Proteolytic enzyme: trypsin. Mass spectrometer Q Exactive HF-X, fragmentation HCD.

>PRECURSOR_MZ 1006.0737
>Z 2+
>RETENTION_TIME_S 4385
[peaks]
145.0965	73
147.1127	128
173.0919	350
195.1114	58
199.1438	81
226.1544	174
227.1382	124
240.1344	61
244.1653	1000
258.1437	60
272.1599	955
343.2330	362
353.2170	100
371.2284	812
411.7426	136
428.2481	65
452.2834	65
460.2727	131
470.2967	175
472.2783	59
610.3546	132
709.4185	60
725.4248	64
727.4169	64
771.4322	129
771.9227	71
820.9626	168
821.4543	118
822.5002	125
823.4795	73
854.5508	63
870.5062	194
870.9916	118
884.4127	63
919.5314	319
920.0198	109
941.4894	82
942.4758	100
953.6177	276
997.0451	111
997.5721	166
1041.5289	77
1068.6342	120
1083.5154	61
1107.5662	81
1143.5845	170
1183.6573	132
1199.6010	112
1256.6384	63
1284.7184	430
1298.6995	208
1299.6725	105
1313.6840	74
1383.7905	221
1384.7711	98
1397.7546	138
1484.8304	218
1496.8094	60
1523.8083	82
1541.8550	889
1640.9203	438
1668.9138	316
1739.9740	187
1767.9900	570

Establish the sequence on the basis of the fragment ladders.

The precursor has m/z 1006.0737 and charge 2+, which gives a neutral mass of 2010.133 Da.

Reading from the C-terminal end, the y series starts at water plus a proton (19.018):
y1 147.1127: +128.0949 = K
y2 244.1653: +97.0526 = P
y3 343.2330: +99.0677 = V
y4 472.2783: +129.0453 = E
y(n) 854.5508: +382.2725 = an unassigned stretch
y(n) 953.6177: +99.0669 = V
y(n) 1068.6342: +115.0165 = D
y(n) 1183.6573: +115.0231 = D
y(n) 1284.7184: +101.0611 = T
y(n) 1383.7905: +99.0721 = V
y(n) 1484.8304: +101.0399 = T
y(n) 1541.8550: +57.0246 = G
y(n) 1640.9203: +99.0653 = V
y(n) 1739.9740: +99.0537 = V
Going from the last y ion to the whole peptide (MH+): 271.17 = an unassigned stretch

b series, read from the N-terminus, beginning at a proton (1.007):
b2 173.0919: +172.0846 = a gap that fits A + T (order open)
b3 272.1599: +99.0680 = V
b4 371.2284: +99.0685 = V
b5 470.2967: +99.0683 = V
b(n) 1668.9138: +1198.6171 = an unassigned stretch
b(n) 1767.9900: +99.0762 = V
End of the b ladder to MH+ - H2O: 225.14 = a gap that fits K + P (order open)

From these steps alone: <gap 172.0846>VVVGTVTDDV<gap 382.2725>EVPK.

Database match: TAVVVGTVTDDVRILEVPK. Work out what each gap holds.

The gap of 172.0846 is TA, calculated 172.085.
The gap of 382.2725 is RIL, calculated 382.269.
Whole peptide: calculated 2010.136 Da, measured 2010.133.

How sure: almost certain
Peak assignments:
147.1127,y_1
244.1653,y_2
343.2330,y_3
472.2783,y_4
854.5508,y_7
953.6177,y_8
1068.6342,y_9
1183.6573,y_10
1284.7184,y_11
1383.7905,y_12
1484.8304,y_13
1541.8550,y_14
771.4322,y_14++
1640.9203,y_15
820.9626,y_15++
1739.9740,y_16
870.5062,y_16++
920.0198,y_17++
173.0919,b_2
272.1599,b_3
371.2284,b_4
470.2967,b_5
1313.6840,b_13
1668.9138,b_16
1767.9900,b_17
226.1544,y_2-H2O
227.1382,y_2-NH3
353.2170,b_4-H2O
452.2834,b_5-H2O
610.3546,b_7-H2O
709.4185,b_8-H2O
145.0965,a_2
997.5721,p-NH3++
199.1438,internal VV
240.1344,internal VGT-H2O
258.1437,internal VGT